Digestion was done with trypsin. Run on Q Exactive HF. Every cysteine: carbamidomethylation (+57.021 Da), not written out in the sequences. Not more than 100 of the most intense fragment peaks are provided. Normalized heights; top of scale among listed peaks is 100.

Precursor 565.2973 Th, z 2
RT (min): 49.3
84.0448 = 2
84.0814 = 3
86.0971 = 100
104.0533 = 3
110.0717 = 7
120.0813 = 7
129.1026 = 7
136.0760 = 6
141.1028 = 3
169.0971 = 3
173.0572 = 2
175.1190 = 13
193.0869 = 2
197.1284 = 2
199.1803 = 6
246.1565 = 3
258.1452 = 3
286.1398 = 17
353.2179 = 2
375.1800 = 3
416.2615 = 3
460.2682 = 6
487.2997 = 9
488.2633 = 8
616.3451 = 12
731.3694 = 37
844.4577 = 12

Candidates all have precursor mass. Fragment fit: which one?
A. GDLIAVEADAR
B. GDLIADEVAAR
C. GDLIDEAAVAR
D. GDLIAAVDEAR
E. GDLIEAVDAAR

Chosen: C (GDLIDEAAVAR). Ion matches (b and y): 6 for A, 7 for B, 9 for C, 6 for D and 6 for E.

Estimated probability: 99%
Explained peaks: E-H2O immonium 84.0448 | L/I immonium 86.0971 | b2 173.0572 | y1 175.1190 | y2 246.1565 | a3 258.1452 | b3 286.1398 | y4 416.2615 | y5 487.2997 | y6 616.3451 | y7 731.3694 | y8 844.4577